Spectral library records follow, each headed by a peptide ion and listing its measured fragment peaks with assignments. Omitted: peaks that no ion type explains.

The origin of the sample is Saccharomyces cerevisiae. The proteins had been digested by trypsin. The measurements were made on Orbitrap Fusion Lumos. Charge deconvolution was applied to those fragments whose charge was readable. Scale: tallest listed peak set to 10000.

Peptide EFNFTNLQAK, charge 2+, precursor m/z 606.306
200.140|632 y2-H2O, 201.124|2301 y2-NH3, 218.150|2358 y2, 249.124|7460 a2, 259.108|2601 b2-H2O, 277.118|1512 b2, 328.198|1000 y3-H2O, 329.182|2521 y3-NH3,
346.209|2287 y3, 373.151|6159 b3-H2O, 391.162|747 b3, 459.293|2118 y4, 520.218|937 b4-H2O, 556.307|894 y5-NH3, 573.336|3798 y5, 657.357|629 y6-NH3,
674.384|10000 y6, 821.452|6285 y7, 918.472|1343 y8-NH3, 935.494|7006 y8
Assignment confidence: very strong, 99%

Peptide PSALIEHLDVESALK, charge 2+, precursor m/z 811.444
185.092|446 b2, 229.119|205 LD internal, 238.119|1517 b3-H2O, 242.186|202 y2-H2O, 256.129|3115 b3, 260.197|898 y2, 272.161|385 SAL internal, 331.234|414 y3,
341.219|2053 a4, 351.203|191 b4-H2O, 369.214|3528 b4, 380.193|250 IEH internal, 418.267|1096 y4, 454.303|525 a5, 464.286|152 b5-H2O, 482.298|682 b5,
488.760|436 b9^2, 495.222|237 EHLD internal, 506.278|519 y9^2, 538.295|149 b10^2, 547.310|530 y5, 561.797|145 y10-H2O^2, 570.800|248 y10^2, 602.815|396 b11^2,
611.341|687 b6, 646.379|864 y6, 672.846|398 b13-H2O^2, 681.850|163 b13^2, 683.883|586 y12^2, 719.402|1265 y13^2, 748.400|1111 b7, 753.913|174 y14-H2O^2,
761.405|1526 y7, 802.439|686 p-H2O^2, 861.484|792 b8, 874.489|2100 y8, 976.505|1432 b9, 993.537|206 y9-H2O, 1011.548|3997 y9, 1075.579|822 b10,
1122.580|881 y10-H2O, 1140.590|5190 y10, 1204.620|1346 b11, 1235.667|208 y11-H2O, 1253.675|3777 y11, 1263.651|165 a12, 1273.644|1582 b12-H2O, 1291.655|1287 b12,
1334.693|160 a13, 1344.680|1138 b13-H2O, 1362.691|1504 b13, 1366.757|787 y12, 1437.796|409 y13, 1475.776|924 b14, 1524.829|1748 y14, 1621.882|10000 p
Assignment confidence: very strong, 99%

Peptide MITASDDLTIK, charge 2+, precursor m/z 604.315
217.137|5708 a2, 245.132|1321 b2, 328.170|250 b3-H2O, 346.180|330 b3, 361.246|368 y3, 474.329|302 y4, 589.357|273 y5, 595.313|391 p-H2O^2,
704.384|358 y6, 791.417|2333 y7, 862.454|2178 y8, 945.492|247 y9-H2O, 963.502|10000 y9, 1058.575|267 y10-H2O, 1076.585|709 y10
Assignment confidence: very strong, 99%

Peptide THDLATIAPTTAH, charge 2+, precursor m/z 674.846
199.108|266 PT internal, 201.123|496 DL-CO internal, 209.104|311 y2-H2O, 211.119|1107 a2, 215.139|637 TI internal, 221.103|414 b2-H2O, 227.114|1886 y2, 229.117|433 DL internal,
239.114|10000 b2, 253.094|1082 HD internal, 300.156|565 DLA internal, 328.163|1571 y3, 336.131|1325 b3-H2O, 354.142|7603 b3, 357.215|489 ATIA internal, 371.193|1182 APTT internal,
437.214|473 HDLA internal, 439.231|581 a4, 449.215|370 b4-H2O, 467.226|3018 b4, 508.254|822 y5-H2O, 510.266|441 a5, 520.253|903 b5-H2O, 526.264|9613 y5,
538.263|2462 b5, 579.291|770 y6-H2O, 597.301|5040 y6, 621.301|1993 b6-H2O, 624.324|1066 y12^2, 639.312|1632 b6, 710.384|1393 y7, 734.385|2206 b7-H2O,
752.396|1275 b7, 805.422|1628 b8-H2O, 811.433|3546 y8, 823.432|2959 b8, 864.463|290 y9-H2O, 882.470|3390 y9, 995.555|2073 y10, 1092.572|710 y11-H2O,
1110.581|5193 y11, 1193.613|488 b12, 1348.692|5173 p
Assignment confidence: very strong, 99%